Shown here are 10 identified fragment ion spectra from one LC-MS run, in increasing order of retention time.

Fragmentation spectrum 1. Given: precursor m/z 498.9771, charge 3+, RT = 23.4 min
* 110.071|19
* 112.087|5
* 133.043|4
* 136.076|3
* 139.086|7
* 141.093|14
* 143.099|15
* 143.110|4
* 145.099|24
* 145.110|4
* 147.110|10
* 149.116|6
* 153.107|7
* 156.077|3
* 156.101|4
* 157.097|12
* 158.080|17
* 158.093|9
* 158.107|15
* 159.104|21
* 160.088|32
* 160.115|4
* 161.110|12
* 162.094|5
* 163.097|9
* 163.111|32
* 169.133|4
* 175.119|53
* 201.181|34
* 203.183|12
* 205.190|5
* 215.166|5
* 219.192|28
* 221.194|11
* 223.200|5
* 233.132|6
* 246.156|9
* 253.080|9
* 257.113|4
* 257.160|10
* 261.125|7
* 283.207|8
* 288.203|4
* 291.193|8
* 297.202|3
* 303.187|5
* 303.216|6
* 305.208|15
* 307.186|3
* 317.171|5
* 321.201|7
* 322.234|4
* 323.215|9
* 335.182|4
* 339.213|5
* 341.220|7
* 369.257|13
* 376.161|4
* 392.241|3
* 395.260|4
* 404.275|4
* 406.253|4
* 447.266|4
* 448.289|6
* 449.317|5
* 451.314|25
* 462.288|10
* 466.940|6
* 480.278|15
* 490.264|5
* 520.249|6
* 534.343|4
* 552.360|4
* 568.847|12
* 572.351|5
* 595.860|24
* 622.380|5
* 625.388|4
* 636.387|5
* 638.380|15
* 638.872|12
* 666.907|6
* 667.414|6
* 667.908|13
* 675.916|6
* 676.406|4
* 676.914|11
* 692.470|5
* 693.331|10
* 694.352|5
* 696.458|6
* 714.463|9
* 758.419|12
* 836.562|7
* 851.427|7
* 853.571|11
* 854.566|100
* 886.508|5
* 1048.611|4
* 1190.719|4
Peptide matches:
#1 [iTRAQ8plex]-K[iTRAQ8plex]GEVNLAR	0.90
Precursor error: -3.0 ppm | Matched intensity: 13% | Stretches of unproven order: G2-E3, V4-N5
Fragment annotation: 175.119 y1, 246.156 y2, 572.351 y5, 758.419 y7, 369.257 b1^2, 462.288 b3^2, 568.847 b5^2, 625.388 b6^2, 158.093 y1-17, 112.087 imm. R-17

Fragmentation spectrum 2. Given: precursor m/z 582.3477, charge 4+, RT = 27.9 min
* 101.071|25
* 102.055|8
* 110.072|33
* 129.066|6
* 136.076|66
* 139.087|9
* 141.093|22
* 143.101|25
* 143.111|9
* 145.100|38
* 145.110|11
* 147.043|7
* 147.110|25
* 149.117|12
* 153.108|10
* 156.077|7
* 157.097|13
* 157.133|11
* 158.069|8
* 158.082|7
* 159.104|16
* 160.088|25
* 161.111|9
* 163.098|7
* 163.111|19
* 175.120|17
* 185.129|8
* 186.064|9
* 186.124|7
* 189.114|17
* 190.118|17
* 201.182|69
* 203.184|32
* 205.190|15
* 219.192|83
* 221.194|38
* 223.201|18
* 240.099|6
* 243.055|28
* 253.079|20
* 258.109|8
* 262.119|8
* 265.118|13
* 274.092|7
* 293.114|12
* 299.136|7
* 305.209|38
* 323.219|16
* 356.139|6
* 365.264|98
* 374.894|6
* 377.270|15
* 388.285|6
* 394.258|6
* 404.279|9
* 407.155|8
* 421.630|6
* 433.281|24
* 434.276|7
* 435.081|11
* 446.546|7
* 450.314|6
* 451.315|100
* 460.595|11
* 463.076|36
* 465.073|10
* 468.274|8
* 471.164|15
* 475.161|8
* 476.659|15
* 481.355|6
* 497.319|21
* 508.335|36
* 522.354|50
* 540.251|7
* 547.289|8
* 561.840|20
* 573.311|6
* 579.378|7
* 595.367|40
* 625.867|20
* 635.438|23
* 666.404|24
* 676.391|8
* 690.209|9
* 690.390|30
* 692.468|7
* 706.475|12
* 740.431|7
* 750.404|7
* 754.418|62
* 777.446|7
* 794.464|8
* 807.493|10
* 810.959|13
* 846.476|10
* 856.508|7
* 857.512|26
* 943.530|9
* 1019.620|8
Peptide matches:
#1 [iTRAQ8plex]-QK[iTRAQ8plex]QEQEQIALAK[iTRAQ8plex]	0.99
Precursor error: -7.2 ppm | Matched intensity: 21% | Stretches of unproven order: Q1-Q3
Fragment annotation: 451.315 y1, 522.354 y2, 635.438 y3, 706.475 y4, 497.319 b3^2, 561.840 b4^2, 625.867 b5^2, 690.390 b6^2, 754.418 b7^2, 810.959 b8^2, 846.476 b9^2, 101.071 imm. Q, 102.055 imm. E

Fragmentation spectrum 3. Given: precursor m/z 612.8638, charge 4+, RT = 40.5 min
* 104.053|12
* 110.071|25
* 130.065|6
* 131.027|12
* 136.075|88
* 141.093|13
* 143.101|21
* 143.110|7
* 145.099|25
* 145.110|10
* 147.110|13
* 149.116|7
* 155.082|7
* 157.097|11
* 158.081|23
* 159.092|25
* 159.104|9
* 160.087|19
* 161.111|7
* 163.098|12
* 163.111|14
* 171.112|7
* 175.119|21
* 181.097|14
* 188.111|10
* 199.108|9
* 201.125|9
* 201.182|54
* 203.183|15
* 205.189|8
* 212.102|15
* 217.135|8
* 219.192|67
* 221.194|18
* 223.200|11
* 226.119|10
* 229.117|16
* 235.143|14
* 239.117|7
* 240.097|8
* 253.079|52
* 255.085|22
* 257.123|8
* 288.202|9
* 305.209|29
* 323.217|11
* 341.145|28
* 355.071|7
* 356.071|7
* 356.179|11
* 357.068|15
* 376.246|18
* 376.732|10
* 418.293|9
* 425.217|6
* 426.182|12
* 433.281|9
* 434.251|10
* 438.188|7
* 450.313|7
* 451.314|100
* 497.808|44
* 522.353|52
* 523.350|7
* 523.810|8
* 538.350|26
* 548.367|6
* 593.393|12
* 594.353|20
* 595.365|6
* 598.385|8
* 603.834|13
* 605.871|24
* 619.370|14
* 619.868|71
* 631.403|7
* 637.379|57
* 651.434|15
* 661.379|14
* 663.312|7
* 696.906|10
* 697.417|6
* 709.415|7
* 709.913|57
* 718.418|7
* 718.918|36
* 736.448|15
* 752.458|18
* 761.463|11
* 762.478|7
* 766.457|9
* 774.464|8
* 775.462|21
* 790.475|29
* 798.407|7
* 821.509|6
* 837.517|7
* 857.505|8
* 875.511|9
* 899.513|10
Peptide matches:
#1 [iTRAQ8plex]-AGK[iTRAQ8plex]EPFPTIYVDAK[iTRAQ8plex]	0.99
Precursor error: +2.8 ppm | Matched intensity: 36% | Stretches of unproven order: G2-K3, P5-F6, P7-T8
Fragment annotation: 451.314 y1, 522.353 y2, 637.379 y3, 736.448 y4, 899.513 y5, 376.246 b1, 433.281 b3^2, 497.808 b4^2, 619.868 b6^2, 718.918 b8^2, 775.462 b9^2, 619.370 y3-18, 709.913 b8-18^2, 766.457 b9-18^2, 136.075 imm. Y, 305.209 cleaved tag

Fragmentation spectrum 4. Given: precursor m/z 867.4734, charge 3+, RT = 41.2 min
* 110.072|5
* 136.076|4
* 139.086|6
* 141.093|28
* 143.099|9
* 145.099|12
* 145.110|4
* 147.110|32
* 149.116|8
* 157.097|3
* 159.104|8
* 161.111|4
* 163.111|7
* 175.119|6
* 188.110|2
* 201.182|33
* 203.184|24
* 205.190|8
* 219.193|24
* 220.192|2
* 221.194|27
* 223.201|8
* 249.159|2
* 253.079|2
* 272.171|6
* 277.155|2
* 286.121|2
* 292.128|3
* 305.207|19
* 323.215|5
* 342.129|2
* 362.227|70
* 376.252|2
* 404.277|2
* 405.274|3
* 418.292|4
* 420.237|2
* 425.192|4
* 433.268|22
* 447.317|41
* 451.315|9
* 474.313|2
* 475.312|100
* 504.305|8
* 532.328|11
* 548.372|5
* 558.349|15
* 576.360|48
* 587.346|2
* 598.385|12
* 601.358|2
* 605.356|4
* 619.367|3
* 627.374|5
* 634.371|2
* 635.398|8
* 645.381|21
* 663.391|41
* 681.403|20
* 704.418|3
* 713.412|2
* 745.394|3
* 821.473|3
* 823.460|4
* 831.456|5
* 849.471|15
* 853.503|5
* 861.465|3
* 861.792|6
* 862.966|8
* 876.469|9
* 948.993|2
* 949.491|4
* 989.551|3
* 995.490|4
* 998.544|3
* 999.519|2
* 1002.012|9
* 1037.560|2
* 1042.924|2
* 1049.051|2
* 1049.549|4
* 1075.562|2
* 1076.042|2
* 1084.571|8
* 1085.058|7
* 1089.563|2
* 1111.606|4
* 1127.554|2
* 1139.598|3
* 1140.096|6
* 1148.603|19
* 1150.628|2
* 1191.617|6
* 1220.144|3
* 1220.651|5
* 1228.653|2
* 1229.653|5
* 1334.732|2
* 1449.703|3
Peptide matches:
#1 [iTRAQ8plex]-QATVGDINTERPGMLDFK[iTRAQ8plex]	0.90
Precursor error: +3.6 ppm | Matched intensity: 14% | Stretches of unproven order: G5-D6, N8-E10, P12-L15
Fragment annotation: 451.315 y1, 598.385 y2, 713.412 y3, 1111.606 y7, 634.371 y8^2, 862.966 y12^2, 948.993 y14^2, 998.544 y15^2, 1049.051 y16^2, 1084.571 y17^2, 433.268 b1, 504.305 b2, 605.356 b3, 704.418 b4, 876.469 b6, 989.551 b7, 745.394 b11^2, 1002.012 b16^2, 1075.562 b17^2, 1076.042 y17-17^2, 587.346 b3-18, 405.274 a1, 861.465 p-18^3, 861.792 p-17^3, 949.491 y14^2 M+1, 1049.549 y16^2 M+1

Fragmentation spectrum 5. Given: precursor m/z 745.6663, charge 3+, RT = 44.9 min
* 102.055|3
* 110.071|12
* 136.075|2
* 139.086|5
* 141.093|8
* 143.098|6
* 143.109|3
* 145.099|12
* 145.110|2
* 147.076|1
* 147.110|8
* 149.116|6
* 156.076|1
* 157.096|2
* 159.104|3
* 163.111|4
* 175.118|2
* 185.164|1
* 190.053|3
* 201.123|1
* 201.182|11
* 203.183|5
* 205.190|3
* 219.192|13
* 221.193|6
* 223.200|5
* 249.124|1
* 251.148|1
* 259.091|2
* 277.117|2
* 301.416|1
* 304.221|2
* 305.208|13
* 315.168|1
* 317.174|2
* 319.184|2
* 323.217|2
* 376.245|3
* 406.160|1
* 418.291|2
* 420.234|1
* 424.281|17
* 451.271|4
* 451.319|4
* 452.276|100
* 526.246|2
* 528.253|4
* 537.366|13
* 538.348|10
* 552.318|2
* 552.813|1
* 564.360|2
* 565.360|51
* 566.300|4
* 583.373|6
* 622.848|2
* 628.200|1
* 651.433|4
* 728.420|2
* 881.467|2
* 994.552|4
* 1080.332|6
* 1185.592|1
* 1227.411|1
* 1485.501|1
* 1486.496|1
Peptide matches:
#1 [Acetyl]-M[Oxidation]EDGHC[Carbamidomethyl]YEFEEVLSK[iTRAQ8plex]	0.90
Precursor error: -2.0 ppm | Matched intensity: 12% | Stretches of unproven order: E2-H5, C6-E8
Fragment annotation: 451.319 y1, 538.348 y2, 651.433 y3, 190.053 b1, 628.200 b5, 1080.332 b8, 1227.411 b9, 1485.501 b11, 102.055 imm. E, 110.071 imm. H, 136.075 imm. Y, 1486.496 b11 M+1

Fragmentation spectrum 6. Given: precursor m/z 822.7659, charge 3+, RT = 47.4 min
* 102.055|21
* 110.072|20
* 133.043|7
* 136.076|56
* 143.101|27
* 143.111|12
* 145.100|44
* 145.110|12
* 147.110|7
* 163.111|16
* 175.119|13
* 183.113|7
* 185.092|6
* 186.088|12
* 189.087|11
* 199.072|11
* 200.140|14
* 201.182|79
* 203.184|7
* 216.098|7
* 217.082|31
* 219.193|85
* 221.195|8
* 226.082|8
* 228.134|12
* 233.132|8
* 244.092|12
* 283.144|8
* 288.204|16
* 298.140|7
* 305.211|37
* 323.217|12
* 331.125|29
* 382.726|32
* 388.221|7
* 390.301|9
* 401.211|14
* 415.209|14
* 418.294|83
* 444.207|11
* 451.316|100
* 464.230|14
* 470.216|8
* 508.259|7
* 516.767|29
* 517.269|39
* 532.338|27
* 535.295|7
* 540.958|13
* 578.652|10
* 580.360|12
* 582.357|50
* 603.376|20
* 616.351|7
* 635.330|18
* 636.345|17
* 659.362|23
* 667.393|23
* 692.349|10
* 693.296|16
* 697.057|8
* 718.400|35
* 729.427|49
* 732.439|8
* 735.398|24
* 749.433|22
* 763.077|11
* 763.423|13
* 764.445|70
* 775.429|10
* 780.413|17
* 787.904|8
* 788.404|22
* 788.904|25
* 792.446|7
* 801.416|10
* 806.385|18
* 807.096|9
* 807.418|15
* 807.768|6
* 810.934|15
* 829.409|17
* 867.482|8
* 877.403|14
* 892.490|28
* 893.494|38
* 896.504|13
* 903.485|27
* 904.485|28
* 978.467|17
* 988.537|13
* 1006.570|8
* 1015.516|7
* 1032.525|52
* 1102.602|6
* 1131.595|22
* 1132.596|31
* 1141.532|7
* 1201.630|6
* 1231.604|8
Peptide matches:
#1 [iTRAQ8plex]-INADGQEVSENLYFMK[iTRAQ8plex]	0.99
Precursor error: +1.5 ppm | Matched intensity: 37% | Stretches of unproven order: S9-L12
Fragment annotation: 451.316 y1, 582.357 y2, 729.427 y3, 892.490 y4, 418.294 b1, 532.338 b2, 603.376 b3, 718.400 b4, 775.429 b5, 903.485 b6, 1032.525 b7, 1131.595 b8, 988.537 y5-17, 1102.602 y6-17, 390.301 a1, 244.092 internal ADG, 331.125 internal SEN, 444.207 internal QEVS, 102.055 imm. E, 136.076 imm. Y, 305.211 cleaved tag, 904.485 b6 M+1, 1132.596 b8 M+1

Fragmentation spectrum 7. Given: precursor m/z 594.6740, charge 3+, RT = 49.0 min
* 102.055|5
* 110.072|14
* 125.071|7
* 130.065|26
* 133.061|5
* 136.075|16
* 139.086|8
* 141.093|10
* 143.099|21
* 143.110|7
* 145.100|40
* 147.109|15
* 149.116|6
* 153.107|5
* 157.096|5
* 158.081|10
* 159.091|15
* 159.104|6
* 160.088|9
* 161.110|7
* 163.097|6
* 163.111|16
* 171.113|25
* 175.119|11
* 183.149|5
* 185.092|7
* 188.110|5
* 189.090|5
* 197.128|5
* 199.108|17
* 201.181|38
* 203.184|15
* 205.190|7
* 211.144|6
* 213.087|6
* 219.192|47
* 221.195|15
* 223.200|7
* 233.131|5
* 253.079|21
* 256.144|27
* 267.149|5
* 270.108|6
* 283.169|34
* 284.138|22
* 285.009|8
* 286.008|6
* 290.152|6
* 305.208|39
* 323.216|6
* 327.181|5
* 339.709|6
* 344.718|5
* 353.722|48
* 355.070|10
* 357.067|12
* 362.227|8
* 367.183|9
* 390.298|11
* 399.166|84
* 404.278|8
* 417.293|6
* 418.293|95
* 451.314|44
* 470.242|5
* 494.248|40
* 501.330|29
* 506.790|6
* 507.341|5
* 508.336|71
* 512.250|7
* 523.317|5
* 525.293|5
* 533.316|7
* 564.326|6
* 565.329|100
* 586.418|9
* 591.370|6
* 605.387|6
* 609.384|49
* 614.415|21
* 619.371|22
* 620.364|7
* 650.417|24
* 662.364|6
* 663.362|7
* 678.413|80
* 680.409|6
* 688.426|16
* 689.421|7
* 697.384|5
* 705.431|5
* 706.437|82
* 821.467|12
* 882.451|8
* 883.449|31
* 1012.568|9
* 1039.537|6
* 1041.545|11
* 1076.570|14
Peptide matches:
#1 [iTRAQ8plex]-IM[Oxidation]LPWDPTGK[iTRAQ8plex]	0.99
Precursor error: -0.3 ppm | Matched intensity: 49% | Stretches of unproven order: P4-W5
Fragment annotation: 451.314 y1, 508.336 y2, 609.384 y3, 706.437 y4, 353.722 y4^2, 821.467 y5, 418.293 b1, 565.329 b2, 678.413 b3, 1076.570 b6, 591.370 y3-18, 688.426 y4-18, 344.718 y4-18^2, 501.330 b2-64, 614.415 b3-64, 1012.568 b6-64, 390.298 a1, 650.417 a3, 399.166 internal PWD, 512.250 internal LPWD, 159.091 imm. W, 305.208 cleaved tag

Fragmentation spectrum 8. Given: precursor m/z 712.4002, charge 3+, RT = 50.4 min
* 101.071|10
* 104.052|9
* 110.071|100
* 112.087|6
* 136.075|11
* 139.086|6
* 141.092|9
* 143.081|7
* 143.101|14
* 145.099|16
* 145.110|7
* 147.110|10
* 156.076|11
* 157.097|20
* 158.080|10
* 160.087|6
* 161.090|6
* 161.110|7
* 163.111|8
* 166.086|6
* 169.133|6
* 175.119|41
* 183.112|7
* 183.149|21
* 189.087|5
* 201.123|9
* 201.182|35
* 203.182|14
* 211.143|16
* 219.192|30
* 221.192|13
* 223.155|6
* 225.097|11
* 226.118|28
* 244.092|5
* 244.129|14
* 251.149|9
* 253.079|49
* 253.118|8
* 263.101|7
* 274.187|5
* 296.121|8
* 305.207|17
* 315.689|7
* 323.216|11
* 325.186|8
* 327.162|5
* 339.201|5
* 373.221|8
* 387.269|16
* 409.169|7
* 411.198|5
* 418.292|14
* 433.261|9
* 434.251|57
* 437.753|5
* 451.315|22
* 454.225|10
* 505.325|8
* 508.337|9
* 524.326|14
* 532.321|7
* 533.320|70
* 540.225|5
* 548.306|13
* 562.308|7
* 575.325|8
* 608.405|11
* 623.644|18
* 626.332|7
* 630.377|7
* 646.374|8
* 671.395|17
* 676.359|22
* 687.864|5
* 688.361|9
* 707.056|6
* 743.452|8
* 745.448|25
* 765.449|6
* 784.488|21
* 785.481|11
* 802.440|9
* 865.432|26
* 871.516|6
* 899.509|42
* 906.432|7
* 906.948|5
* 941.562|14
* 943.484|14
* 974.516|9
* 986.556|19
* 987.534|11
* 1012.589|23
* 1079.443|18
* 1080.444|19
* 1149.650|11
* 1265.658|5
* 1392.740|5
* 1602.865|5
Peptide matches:
#1 [iTRAQ8plex]-EVPIQDHLDIFHLVR	0.99
Precursor error: -2.5 ppm | Matched intensity: 40% | Stretches of unproven order: none
Fragment annotation: 175.119 y1, 274.187 y2, 387.269 y3, 524.326 y4, 671.395 y5, 784.488 y6, 899.509 y7, 1012.589 y8, 1149.650 y9, 575.325 y9^2, 1392.740 y11, 1602.865 y13, 434.251 b1, 533.320 b2, 630.377 b3, 743.452 b4, 871.516 b5, 986.556 b6, 562.308 b7^2, 676.359 b9^2, 687.864 y11-18^2, 688.361 y11-17^2, 505.325 a2, 339.201 internal PIQ, 454.225 internal PIQD, 101.071 imm. Q, 110.071 imm. H, 112.087 imm. R-17

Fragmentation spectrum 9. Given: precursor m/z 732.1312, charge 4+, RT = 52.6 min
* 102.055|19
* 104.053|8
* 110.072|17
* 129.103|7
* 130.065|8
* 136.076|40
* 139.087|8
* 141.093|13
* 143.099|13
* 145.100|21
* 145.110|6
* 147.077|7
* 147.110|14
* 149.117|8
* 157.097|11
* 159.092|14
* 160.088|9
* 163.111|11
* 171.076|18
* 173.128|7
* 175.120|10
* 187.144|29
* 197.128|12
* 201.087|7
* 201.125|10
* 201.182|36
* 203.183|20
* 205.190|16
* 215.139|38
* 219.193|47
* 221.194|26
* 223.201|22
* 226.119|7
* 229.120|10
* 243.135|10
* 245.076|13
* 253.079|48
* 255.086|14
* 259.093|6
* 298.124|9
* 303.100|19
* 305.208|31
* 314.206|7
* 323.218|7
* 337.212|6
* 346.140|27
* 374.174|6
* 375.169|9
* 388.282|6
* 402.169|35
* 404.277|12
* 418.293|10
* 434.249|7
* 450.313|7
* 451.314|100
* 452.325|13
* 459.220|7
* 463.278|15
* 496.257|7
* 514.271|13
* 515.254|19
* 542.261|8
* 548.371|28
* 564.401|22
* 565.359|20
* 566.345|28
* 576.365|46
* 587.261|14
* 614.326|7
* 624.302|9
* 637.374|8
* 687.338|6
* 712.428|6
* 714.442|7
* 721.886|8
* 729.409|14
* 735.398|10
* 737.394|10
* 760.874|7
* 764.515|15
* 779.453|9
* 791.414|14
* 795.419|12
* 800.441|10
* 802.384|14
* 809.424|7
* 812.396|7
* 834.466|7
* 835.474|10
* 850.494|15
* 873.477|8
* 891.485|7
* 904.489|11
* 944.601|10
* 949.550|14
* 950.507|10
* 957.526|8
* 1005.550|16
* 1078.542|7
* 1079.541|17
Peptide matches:
#1 [iTRAQ8plex]-TGLPMSVEEDYIVETGTSFNK[iTRAQ8plex]	0.90
Precursor error: +0.6 ppm | Matched intensity: 22% | Stretches of unproven order: T1-G2, P4-S6, V7-T15, G16-S18
Fragment annotation: 451.314 y1, 565.359 y2, 712.428 y3, 957.526 y6, 463.278 b2, 576.365 b3, 891.485 b6, 873.477 b6-18, 548.371 a3, 102.055 imm. E, 104.053 imm. M, 136.076 imm. Y, 305.208 cleaved tag

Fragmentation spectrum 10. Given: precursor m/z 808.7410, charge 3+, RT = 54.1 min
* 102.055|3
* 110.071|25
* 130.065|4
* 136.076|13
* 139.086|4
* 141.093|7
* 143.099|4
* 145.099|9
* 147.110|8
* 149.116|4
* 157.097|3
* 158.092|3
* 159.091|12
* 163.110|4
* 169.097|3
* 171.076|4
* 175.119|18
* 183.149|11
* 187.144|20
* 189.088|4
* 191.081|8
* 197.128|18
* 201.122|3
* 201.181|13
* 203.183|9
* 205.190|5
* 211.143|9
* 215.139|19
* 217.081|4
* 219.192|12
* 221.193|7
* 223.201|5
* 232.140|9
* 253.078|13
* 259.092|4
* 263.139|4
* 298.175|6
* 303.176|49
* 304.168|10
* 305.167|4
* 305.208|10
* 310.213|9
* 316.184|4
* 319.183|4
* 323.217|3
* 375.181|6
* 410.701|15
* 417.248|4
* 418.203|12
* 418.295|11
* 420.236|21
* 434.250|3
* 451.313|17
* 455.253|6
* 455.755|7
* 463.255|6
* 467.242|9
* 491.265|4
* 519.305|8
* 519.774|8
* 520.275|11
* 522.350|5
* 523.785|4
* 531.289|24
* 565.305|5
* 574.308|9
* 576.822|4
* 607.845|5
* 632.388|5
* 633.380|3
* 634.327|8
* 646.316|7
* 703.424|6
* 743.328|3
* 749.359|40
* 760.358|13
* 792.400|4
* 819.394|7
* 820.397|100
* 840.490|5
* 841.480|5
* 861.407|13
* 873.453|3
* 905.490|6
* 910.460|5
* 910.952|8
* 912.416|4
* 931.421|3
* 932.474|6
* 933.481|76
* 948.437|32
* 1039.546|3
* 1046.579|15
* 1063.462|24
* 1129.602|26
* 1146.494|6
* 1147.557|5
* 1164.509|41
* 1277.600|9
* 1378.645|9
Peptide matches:
#1 [iTRAQ8plex]-DVDDAILTITDSTNDLDAGR	0.99
Precursor error: +1.7 ppm | Matched intensity: 58% | Stretches of unproven order: none
Fragment annotation: 175.119 y1, 232.140 y2, 303.176 y3, 418.203 y4, 531.289 y5, 646.316 y6, 760.358 y7, 861.407 y8, 948.437 y9, 1063.462 y10, 1164.509 y11, 1277.600 y12, 1378.645 y13, 420.236 b1, 519.305 b2, 634.327 b3, 749.359 b4, 820.397 b5, 933.481 b6, 158.092 y1-17, 743.328 y7-17, 931.421 y9-17, 1146.494 y11-18, 1129.602 b8-18, 792.400 a5, 905.490 a6, 171.076 internal ST-18, 187.144 internal LT-28, 189.088 internal ST, 197.128 internal LT-18, 215.139 internal LT, 217.081 internal TD, 298.175 internal TIT-18, 316.184 internal TIT

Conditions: The sample material stems from Penaeus vannamei. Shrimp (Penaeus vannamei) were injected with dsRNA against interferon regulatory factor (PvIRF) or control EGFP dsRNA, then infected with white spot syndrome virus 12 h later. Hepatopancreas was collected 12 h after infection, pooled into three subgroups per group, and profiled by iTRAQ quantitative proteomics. Hepatopancreas protein extraction, iTRAQ labelling of pooled subgroups (3 per group), LC-MS/MS on a Q Exactive HF. Recorded for this sample: material: hepatopancreas; treatment: white spot syndrome virus infection; time: 12 h post infection. Digest: trypsin. Measurements were performed with Q Exactive HF as the instrument.